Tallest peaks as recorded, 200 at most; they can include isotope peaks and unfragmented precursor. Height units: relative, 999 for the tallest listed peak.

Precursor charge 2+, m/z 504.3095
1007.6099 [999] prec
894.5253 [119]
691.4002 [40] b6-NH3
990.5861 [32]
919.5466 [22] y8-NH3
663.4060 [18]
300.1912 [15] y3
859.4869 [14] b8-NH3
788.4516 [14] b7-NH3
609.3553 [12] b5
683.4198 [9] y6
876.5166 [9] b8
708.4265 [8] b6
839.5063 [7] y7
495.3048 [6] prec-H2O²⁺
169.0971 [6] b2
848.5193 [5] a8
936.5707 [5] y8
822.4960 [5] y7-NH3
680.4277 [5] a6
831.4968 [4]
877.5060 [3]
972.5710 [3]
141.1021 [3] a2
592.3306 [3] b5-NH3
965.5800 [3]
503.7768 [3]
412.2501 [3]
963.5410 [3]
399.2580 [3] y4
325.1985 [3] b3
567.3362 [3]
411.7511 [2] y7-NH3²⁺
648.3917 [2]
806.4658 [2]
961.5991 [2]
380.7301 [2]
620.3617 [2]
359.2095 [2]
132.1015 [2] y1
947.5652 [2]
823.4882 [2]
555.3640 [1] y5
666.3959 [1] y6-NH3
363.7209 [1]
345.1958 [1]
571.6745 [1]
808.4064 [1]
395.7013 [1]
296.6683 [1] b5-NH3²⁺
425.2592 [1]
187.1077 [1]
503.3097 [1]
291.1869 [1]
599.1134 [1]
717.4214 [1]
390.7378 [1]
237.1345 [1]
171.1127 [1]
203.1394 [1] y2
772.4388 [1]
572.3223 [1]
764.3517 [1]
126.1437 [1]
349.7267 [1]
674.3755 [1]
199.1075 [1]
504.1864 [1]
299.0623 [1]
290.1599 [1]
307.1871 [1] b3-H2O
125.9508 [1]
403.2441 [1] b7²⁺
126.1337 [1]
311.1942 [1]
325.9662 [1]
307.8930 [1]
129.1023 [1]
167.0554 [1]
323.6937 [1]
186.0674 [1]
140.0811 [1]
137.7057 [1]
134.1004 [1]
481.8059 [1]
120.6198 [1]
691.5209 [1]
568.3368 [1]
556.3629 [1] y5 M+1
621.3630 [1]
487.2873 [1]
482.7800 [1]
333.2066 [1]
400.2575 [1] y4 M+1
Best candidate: APRQRVPAL
Confidence in the match: 90%
PTMs: none
Molecular formula: C44H78N16O11
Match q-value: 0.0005
Neutral mass: 1006.604 Da
Residues the ladder does not order: none

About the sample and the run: Material from Homo sapiens was analysed. The sample: strain: C1R.B*07:02; material: B-lymphoblastoid cells; genotype: transfected with HLA-B*07:02; treatment: uninfected; extract: HLA class I peptides immunopurified with W6/32 antibody; fraction: pool 3. A protease was not used on the sample before the peptides were measured. Tandem mass spectra were obtained on Q Exactive.